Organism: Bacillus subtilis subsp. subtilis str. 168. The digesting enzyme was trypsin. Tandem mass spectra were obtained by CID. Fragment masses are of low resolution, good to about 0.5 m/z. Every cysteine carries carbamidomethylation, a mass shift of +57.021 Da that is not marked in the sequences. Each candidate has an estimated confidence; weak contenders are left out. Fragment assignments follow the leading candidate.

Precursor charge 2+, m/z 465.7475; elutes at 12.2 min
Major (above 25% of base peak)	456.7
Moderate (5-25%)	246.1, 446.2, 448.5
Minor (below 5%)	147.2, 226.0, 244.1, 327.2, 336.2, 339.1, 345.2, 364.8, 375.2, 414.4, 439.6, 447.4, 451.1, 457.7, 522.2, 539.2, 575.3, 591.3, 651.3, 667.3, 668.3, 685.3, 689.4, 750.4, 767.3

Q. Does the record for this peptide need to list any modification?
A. No.

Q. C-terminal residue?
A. That is lysine (K).

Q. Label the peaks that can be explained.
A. 246.1 y2+, 375.2 y3+, 446.2 y4+, 575.3 y5+, 689.4 y6+, 345.2 y6++, 685.3 b6+, 339.1 b3-NH3+, 539.2 b5-NH3+, 667.3 b6-H2O+, 668.3 b6-NH3+, 767.3 b7-NH3+, 456.7 prec-H2O++, 447.4 y4+ M+1

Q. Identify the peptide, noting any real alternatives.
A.
- QLNEAEVK: very high

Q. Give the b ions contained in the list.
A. b6.

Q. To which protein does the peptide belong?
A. Repressor Rok (rok, O34857), residues 14 to 21.